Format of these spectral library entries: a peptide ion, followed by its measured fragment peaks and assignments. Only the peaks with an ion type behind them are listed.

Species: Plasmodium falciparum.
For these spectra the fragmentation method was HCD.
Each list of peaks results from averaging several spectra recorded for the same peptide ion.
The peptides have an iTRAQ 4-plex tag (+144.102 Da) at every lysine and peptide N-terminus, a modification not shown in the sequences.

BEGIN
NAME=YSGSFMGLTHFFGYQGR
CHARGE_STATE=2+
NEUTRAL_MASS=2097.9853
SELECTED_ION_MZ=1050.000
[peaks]
521.247 = 999 <b4-H2O>
136.076 = 783 <imm Y>
539.259 = 773 <b4>
668.317 = 660 <b5-H2O>
580.283 = 613 <y5>
145.109 = 524 <whole tag>
727.352 = 423 <y6>
658.331 = 404 <a5>
110.071 = 403 <imm H>
175.119 = 381 <y1>
686.326 = 375 <b5>
511.263 = 290 <a4>
1011.475 = 243 <y8>
817.369 = 241 <b6>
158.092 = 235 <y1-NH3>
452.225 = 212 <b3>
1112.524 = 140 <y9>
END
Certainty: confident

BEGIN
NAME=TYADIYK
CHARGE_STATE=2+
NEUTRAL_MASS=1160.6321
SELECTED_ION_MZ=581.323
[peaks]
291.215 = 999 <y1>
454.278 = 607 <y2>
595.284 = 483 <b4>
567.362 = 394 <y3>
145.109 = 219 <whole tag>
682.389 = 151 <y4>
136.076 = 144 <imm Y>
753.426 = 129 <y5>
916.491 = 82 <y6>
480.258 = 79 <b3>
218.162 = 76 <a1>
572.320 = 69 <p-H2O²⁺>
708.369 = 55 <b5>
246.156 = 41 <b1>
274.189 = 36 <y1-NH3>
END
Certainty: confident

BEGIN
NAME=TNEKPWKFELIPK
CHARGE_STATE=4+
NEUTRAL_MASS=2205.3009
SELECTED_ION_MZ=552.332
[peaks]
388.267 = 999 <y2>
531.631 = 574 <b9³⁺>
569.326 = 438 <b10³⁺>
291.215 = 405 <y1>
607.021 = 251 <b11³⁺>
381.224 = 128 <b4²⁺>
145.109 = 121 <whole tag>
853.487 = 113 <b10²⁺>
796.944 = 108 <b9²⁺>
370.257 = 104 <y2-H2O>
548.081 = 93 <p-NH3⁴⁺>
489.243 = 79 <b3>
573.363 = 70 <y10³⁺>
723.441 = 66 <y9²⁺>
402.247 = 63 <int EK>
488.617 = 62 <b8³⁺>
547.830 = 58 <p-H2O⁴⁺>
501.352 = 54 <y3>
439.594 = 53 <b7³⁺>
658.886 = 29 <b7²⁺>
614.435 = 27 <y4>
761.440 = 26 <b4>
END
Certainty: confident

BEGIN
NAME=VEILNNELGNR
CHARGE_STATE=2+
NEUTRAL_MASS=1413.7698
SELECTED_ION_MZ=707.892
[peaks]
373.221 = 999 <b2>
145.109 = 835 <whole tag>
486.306 = 731 <b3>
929.482 = 633 <y8>
1171.610 = 580 <y10>
816.398 = 474 <y7>
459.269 = 396 <y4>
175.119 = 373 <y1>
1042.567 = 373 <y9>
244.178 = 336 <b1>
588.312 = 302 <y5>
216.183 = 302 <a1>
599.391 = 216 <b4>
702.355 = 210 <y6>
699.383 = 196 <p-NH3²⁺>
458.311 = 181 <a3>
346.184 = 145 <y3>
345.227 = 139 <a2>
229.094 = 117 <int NN>
799.372 = 113 <y7-NH3>
713.434 = 113 <b5>
1154.589 = 107 <y10-NH3>
272.136 = 97 <y2-NH3>
442.242 = 94 <y4-NH3>
158.093 = 91 <y1-NH3>
244.094 = 91 <int NE>
329.158 = 87 <y3-NH3>
956.521 = 87 <b7>
228.135 = 83 <int LN>
358.137 = 80 <int NNE>
685.328 = 75 <y6-NH3>
1153.601 = 74 <y10-H2O>
471.221 = 69 <int LNNE>
698.889 = 68 <p-H2O²⁺>
912.456 = 66 <y8-NH3>
215.140 = 64 <int EI-CO>
827.477 = 63 <b6>
200.140 = 60 <int LN-CO>
226.083 = 56 <int NE-H2O>
289.163 = 55 <y2>
570.302 = 52 <y5-H2O>
216.099 = 49 <int NE-CO>
243.135 = 49 <int EI>
END
Certainty: confident